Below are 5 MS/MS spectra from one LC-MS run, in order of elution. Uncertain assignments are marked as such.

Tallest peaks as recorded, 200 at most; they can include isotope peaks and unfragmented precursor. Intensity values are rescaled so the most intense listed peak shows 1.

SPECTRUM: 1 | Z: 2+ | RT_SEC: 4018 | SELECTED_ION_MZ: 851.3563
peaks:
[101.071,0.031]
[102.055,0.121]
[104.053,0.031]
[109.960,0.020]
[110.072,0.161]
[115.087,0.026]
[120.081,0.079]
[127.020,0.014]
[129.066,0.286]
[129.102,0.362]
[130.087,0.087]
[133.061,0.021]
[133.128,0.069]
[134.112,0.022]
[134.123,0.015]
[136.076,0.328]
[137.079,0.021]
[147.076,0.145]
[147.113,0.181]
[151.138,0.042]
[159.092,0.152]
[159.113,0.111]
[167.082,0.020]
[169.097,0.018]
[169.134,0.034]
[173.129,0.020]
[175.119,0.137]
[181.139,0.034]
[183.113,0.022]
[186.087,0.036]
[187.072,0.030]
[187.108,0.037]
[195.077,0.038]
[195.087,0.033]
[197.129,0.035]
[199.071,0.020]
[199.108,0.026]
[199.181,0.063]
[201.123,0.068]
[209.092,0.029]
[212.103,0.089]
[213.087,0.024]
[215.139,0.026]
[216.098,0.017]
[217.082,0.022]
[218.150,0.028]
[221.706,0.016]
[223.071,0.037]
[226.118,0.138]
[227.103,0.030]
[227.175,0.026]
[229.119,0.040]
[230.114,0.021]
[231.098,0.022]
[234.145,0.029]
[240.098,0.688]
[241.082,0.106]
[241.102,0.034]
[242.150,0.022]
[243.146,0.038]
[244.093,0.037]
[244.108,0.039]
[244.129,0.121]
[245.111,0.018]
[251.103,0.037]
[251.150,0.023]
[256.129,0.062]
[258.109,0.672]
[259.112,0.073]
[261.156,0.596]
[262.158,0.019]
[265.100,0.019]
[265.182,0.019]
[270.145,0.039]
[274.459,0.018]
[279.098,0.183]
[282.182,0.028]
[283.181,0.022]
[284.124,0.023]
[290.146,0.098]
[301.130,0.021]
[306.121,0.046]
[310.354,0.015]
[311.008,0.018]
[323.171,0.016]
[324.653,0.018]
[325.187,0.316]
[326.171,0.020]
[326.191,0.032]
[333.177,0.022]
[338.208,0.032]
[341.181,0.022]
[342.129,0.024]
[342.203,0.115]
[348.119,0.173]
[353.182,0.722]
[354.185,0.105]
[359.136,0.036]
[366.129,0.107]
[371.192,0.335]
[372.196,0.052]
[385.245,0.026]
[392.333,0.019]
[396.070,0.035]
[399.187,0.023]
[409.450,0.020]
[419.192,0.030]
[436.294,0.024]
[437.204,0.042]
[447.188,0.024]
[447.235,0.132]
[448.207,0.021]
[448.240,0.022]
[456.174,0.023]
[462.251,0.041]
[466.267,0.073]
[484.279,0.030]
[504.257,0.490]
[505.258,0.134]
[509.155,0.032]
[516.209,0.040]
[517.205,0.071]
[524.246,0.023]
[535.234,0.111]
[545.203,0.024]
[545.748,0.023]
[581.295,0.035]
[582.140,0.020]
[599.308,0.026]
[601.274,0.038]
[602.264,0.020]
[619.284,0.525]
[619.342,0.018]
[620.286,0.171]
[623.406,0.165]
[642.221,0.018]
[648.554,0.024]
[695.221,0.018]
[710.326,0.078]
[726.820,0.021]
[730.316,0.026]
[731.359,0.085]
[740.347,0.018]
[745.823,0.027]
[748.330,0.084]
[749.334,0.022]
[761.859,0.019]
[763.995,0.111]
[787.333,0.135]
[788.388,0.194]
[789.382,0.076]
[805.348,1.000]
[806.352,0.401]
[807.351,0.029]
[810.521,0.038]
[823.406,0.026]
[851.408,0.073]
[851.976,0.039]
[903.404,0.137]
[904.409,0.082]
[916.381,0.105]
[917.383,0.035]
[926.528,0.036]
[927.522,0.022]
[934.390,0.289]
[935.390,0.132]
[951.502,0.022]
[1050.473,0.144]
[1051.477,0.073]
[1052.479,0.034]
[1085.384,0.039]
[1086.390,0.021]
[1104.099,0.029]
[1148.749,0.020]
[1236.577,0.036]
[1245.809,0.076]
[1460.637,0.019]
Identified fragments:
- 147.113: y1+ +K
- 261.156: y2+ +N
- 447.235: y3+ +W
- 504.257: y4+ +G
- 619.284: y5+ +D
- 748.330: y6+ +E
- 805.348: y7+ +G
- 934.390: y8+ +E
- 129.102: y1-H2O+
- 130.087: y1-NH3+
- 243.146: y2-H2O+
- 244.129: y2-NH3+
- 601.274: y5-H2O+
- 730.316: y6-H2O+
- 787.333: y7-H2O+
- 916.381: y8-H2O+
- 102.055: a1+
- 342.203: internal LLD
- 359.136: internal DGW
- 110.072: imm(H)
- 159.092: imm(W)
- 262.158: y2+ isotope
- 448.240: y3+ isotope
- 505.258: y4+ isotope
- 620.286: y5+ isotope
- 749.334: y6+ isotope
- 806.352: y7+ isotope
- 807.351: y7+ 2nd isotope
- 917.383: y8-H2O+ isotope
- 935.390: y8+ isotope
ID: EHLLDC(+57.02)EGEDGWNK (prob. 0.90)
Precursor error: -7.0 ppm; Neutral mass: 1700.698 Da

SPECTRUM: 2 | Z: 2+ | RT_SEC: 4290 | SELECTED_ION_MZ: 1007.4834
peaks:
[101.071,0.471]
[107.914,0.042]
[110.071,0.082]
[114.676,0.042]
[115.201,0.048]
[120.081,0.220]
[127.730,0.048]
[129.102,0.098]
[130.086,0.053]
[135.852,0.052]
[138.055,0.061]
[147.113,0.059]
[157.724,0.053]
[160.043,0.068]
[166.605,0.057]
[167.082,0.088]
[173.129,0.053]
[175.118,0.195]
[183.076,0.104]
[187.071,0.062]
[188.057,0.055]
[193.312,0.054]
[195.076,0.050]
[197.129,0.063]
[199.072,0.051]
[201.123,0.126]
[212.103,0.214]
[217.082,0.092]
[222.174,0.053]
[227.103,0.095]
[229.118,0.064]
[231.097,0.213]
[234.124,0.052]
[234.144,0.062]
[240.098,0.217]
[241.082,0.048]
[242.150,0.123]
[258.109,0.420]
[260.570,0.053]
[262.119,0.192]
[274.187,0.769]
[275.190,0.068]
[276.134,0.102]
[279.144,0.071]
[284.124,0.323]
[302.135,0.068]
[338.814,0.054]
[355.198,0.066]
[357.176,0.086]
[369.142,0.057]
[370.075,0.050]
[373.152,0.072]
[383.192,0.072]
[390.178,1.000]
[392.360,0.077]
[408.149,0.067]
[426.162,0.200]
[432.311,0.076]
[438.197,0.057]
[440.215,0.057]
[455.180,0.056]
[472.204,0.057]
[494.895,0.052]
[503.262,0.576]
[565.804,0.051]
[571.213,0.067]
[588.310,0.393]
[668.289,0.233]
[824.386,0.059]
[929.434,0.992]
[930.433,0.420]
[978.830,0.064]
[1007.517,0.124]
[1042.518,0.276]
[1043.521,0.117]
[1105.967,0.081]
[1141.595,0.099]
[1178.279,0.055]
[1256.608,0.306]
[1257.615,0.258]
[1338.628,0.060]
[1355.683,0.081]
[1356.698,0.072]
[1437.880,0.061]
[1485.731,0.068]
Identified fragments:
- 175.118: y1+ +R
- 274.187: y2+ +V
- 588.310: y6+
- 929.434: y9+ +PED
- 1042.518: y10+ +I
- 1141.595: y11+ +V
- 1256.608: y12+ +D
- 1355.683: y13+ +V
- 302.135: b3+ +EAT
- 183.076: b2-H2O+
- 284.124: b3-H2O+
- 383.192: b4-H2O+
- 258.109: internal AAD
- 357.176: internal AADV
- 275.190: y2+ isotope
- 930.433: y9+ isotope
- 1043.521: y10+ isotope
- 1257.615: y12+ isotope
- 1356.698: y13+ isotope
ID: EATVQ(+0.98)EVDVIPEDGAADVR (prob. 0.95)
Precursor error: -0.8 ppm; Neutral mass: 2012.952 Da

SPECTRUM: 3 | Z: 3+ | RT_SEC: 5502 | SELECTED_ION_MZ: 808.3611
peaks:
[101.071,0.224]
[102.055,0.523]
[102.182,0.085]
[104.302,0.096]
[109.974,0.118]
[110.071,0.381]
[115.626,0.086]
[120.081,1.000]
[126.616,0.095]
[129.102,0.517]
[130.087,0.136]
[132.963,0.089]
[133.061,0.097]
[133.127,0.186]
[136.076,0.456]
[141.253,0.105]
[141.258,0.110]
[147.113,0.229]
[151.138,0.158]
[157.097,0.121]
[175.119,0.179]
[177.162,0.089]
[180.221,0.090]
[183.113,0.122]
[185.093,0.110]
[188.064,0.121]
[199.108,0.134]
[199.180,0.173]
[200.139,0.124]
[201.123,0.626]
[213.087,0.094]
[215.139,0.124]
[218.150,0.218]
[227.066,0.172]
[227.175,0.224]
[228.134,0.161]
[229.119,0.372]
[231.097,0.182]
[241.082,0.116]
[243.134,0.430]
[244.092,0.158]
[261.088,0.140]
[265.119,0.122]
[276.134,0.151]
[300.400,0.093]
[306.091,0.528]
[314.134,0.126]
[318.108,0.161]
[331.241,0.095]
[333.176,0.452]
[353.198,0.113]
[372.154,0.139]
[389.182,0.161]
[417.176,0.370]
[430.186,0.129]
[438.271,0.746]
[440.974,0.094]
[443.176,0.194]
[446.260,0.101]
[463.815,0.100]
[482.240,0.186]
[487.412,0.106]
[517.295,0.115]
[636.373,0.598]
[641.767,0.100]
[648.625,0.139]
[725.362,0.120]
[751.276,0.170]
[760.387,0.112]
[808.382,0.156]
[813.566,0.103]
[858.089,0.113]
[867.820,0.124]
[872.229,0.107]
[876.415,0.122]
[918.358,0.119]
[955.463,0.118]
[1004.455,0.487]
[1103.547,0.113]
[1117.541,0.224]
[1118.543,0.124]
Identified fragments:
- 147.113: y1+ +K
- 218.150: y2+ +A
- 333.176: y3+ +N(+0.98)
- 446.260: y4+ +I
- 517.295: y5+ +A
- 760.387: y7+ +EN
- 1004.455: y9+ +ED
- 1117.541: y10+ +L
- 229.119: b2+ +VE
- 751.276: b6+
- 129.102: y1-H2O+
- 130.087: y1-NH3+
- 200.139: y2-H2O+
- 201.123: a2+
- 314.134: internal PSE
- 443.176: internal PSEE
- 102.055: imm(E)
- 136.076: imm(Y)
- 1118.543: y10+ isotope
ID: VEEDDYPSEELLEDENAIN(+0.98)AK (prob. 0.99)
Precursor error: +2.8 ppm; Neutral mass: 2422.061 Da

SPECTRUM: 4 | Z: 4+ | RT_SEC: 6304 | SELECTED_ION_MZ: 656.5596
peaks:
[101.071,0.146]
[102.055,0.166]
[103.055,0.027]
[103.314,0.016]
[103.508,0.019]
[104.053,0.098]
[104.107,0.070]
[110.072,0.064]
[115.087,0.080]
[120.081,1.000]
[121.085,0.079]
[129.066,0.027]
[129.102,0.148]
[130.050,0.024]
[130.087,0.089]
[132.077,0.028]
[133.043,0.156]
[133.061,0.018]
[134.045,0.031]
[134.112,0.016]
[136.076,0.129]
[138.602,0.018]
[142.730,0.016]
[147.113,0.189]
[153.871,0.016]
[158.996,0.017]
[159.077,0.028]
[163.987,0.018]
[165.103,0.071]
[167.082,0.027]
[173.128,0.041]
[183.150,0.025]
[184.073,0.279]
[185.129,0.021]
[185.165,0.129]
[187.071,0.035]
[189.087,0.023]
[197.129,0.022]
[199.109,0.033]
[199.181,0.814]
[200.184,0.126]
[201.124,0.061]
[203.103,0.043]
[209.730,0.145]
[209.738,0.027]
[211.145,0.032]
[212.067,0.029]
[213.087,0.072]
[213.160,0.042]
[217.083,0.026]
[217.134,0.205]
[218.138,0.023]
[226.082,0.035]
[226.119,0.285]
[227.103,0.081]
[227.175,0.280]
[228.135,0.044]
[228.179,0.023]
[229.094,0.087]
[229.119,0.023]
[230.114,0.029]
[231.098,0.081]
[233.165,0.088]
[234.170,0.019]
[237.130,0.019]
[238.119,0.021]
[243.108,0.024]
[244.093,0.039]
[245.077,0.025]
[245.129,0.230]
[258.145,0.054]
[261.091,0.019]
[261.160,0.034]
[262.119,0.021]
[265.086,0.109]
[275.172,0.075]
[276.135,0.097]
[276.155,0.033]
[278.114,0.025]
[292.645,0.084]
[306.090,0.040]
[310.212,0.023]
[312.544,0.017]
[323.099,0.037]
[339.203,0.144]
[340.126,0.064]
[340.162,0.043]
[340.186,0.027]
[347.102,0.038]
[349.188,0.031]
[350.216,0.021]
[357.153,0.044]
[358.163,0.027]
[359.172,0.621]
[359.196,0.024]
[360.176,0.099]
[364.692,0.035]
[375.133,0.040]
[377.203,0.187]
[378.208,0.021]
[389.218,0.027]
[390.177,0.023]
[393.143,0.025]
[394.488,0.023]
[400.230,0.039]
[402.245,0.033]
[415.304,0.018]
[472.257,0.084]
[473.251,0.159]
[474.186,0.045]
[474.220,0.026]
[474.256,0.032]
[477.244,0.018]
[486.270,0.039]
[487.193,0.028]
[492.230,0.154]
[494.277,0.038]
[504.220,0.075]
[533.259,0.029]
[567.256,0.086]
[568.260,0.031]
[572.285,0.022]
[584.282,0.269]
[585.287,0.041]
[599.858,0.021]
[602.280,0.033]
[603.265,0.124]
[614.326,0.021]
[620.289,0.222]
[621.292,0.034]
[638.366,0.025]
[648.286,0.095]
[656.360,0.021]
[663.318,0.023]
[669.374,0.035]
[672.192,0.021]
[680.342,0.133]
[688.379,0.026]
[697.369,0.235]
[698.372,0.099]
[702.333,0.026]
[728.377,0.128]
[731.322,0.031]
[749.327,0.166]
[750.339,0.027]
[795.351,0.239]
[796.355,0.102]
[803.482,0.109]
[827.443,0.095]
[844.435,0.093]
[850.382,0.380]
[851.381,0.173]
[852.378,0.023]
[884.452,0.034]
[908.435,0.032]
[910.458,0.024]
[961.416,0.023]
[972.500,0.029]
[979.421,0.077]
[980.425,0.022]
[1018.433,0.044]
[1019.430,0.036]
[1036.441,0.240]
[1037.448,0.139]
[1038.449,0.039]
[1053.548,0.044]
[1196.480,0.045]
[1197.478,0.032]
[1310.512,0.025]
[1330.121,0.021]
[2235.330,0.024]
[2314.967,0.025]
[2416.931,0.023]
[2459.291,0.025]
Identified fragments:
- 147.113: y1+ +K
- 276.155: y2+ +E
- 377.203: y3+ +T
- 492.230: y4+ +D
- 620.289: y5+ +Q
- 749.327: y6+ +E
- 850.382: y7+ +T
- 979.421: y8+ +E
- 1036.441: y9+ +G
- 1196.480: y10+ +C(+57.02)
- 1310.512: y11+ +N
- 227.175: b2+ +LL
- 129.102: y1-H2O+
- 130.087: y1-NH3+
- 258.145: y2-H2O+
- 359.196: y3-H2O+
- 474.220: y4-H2O+
- 602.280: y5-H2O+
- 603.265: y5-NH3+
- 731.322: y6-H2O+
- 961.416: y8-H2O+
- 1018.433: y9-H2O+
- 199.181: a2+
- 339.203: internal PQL
- 340.162: internal NPQ
- 347.102: internal C(+57.02)GE
- 357.153: internal QNN
- 359.172: internal PFN
- 389.218: internal QLF
- 390.177: internal FQN
- 472.257: internal LPFN
- 474.186: internal TEQD
- 486.270: internal PQLF
- 504.220: internal FQNN
- 584.282: internal PFNPQ
- 614.326: internal PQLFQ
- 697.369: internal PFNPQL
- 728.377: internal PQLFQN
- 101.071: imm(Q)
- 102.055: imm(E)
- 120.081: imm(F)
- 133.043: imm(C(cam))
- 121.085: imm(F) isotope
- 134.045: imm(C(cam)) isotope
- 200.184: a2+ isotope
- 228.179: b2+ isotope
- 360.176: internal PFN isotope
- 378.208: y3+ isotope
- 585.287: internal PFNPQ isotope
- 621.292: y5+ isotope
- 698.372: internal PFNPQL isotope
- 851.381: y7+ isotope
- 852.378: y7+ 2nd isotope
- 980.425: y8+ isotope
- 1019.430: y9-H2O+ isotope
- 1037.448: y9+ isotope
- 1038.449: y9+ 2nd isotope
- 1197.478: y10+ isotope
ID: LLPFNPQLFQNNC(+57.02)GETEQDTEK via the M+1 peak (prob. 0.85)
Neutral mass: 2622.209 Da (M+1 peak)

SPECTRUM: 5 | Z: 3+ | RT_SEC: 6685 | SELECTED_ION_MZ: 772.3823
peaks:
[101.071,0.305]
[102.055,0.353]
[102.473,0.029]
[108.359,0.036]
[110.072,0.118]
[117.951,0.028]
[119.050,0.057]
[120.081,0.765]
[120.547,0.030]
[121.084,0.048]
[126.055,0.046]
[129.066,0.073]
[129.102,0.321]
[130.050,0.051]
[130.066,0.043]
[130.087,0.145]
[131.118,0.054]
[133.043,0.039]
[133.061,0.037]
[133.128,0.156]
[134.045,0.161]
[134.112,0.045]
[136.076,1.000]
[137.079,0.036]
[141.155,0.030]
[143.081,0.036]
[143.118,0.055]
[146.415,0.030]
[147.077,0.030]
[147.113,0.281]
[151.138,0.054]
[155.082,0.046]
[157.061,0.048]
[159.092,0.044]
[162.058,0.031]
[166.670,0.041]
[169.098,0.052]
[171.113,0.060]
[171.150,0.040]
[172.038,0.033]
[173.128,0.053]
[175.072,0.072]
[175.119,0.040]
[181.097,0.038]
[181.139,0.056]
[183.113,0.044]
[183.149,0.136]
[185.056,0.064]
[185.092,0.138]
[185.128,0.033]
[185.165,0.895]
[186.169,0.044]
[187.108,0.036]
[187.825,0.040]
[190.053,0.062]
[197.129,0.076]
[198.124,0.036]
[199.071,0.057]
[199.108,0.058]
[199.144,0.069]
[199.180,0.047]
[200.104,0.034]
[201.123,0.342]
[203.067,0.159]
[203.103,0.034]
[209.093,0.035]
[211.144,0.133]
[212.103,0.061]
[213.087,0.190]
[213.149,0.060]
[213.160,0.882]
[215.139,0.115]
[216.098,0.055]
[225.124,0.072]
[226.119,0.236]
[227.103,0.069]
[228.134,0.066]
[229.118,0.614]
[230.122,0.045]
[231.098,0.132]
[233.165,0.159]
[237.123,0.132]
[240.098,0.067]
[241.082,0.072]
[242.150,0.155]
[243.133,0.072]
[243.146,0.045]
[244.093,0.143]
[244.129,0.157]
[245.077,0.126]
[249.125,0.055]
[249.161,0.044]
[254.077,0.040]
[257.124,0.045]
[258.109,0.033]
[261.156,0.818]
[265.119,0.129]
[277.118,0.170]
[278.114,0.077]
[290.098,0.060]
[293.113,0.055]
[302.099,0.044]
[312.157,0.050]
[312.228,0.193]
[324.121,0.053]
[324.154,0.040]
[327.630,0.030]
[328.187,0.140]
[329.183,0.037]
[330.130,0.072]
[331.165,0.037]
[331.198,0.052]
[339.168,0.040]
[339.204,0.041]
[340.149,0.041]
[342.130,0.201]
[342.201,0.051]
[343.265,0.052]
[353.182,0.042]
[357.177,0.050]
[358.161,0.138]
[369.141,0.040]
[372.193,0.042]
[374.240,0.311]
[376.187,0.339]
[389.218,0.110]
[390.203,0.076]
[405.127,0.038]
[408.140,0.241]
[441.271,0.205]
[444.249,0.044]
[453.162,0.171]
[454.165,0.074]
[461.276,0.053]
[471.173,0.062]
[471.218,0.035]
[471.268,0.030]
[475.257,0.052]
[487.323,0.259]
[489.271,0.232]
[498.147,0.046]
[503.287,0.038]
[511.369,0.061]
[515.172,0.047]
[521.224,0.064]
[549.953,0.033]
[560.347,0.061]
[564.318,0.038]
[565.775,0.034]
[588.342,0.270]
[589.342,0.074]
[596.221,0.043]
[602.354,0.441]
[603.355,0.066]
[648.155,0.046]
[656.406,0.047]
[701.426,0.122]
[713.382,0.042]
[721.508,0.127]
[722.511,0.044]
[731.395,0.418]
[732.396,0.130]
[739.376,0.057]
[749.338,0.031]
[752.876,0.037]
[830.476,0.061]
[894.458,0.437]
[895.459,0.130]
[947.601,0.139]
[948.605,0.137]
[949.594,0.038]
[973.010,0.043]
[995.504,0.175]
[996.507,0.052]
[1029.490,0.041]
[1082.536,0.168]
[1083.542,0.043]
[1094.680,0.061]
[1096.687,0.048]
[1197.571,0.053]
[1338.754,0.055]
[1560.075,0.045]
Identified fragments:
- 147.113: y1+ +K
- 261.156: y2+ +N
- 374.240: y3+ +I
- 487.323: y4+ +L
- 602.354: y5+ +D
- 731.395: y6+ +E
- 894.458: y7+ +Y
- 995.504: y8+ +T
- 1082.536: y9+ +S
- 1197.571: y10+ +D
- 213.160: b2+ +IV
- 312.228: b3+ +V
- 441.271: b4+ +E
- 588.342: b5+ +F
- 701.426: b6+ +L
- 129.102: y1-H2O+
- 130.087: y1-NH3+
- 243.146: y2-H2O+
- 244.129: y2-NH3+
- 713.382: y6-H2O+
- 185.165: a2+
- 560.347: a5+
- 171.150: internal VV-CO
- 175.072: internal SD-CO
- 185.056: internal SD-H2O
- 199.144: internal VV
- 201.123: internal VE-CO
- 203.067: internal SD
- 215.139: internal LQ(+0.98)-CO
- 228.134: internal IN
- 229.118: internal VE
- 237.123: internal TY-CO
- 243.133: internal LQ(+0.98)
- 245.077: internal ED
- 249.125: internal EF-CO
- 265.119: internal TY
- 277.118: internal EF
- 290.098: internal SDS
- 293.113: internal YE
- 328.187: internal VVE
- 340.149: internal EDL-H2O
- 342.201: internal DLI
- 358.161: internal EDL
- 372.193: internal EFL-H2O
- 376.187: internal VEF
- 390.203: internal EFL
- 408.140: internal YED
- 475.257: internal VVEF
- 489.271: internal VEFL
- 521.224: internal YEDL
- 102.055: imm(E)
- 120.081: imm(F)
- 136.076: imm(Y)
- 121.084: imm(F) isotope
- 137.079: imm(Y) isotope
- 186.169: a2+ isotope
- 230.122: internal VE isotope
- 589.342: b5+ isotope
- 603.355: y5+ isotope
- 732.396: y6+ isotope
- 895.459: y7+ isotope
- 996.507: y8+ isotope
- 1083.542: y9+ isotope
ID: IVVEFLQ(+0.98)SNSDSTYEDLINK (prob. 0.65); IVVEFLQSN(+0.98)SDSTYEDLINK (prob. 0.30)
The doubt is over which residue is modified.
Neutral mass: 2314.125 Da

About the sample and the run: Taxon: Homo sapiens. The proteins were cleaved with trypsin. Fragmentation mode: HCD.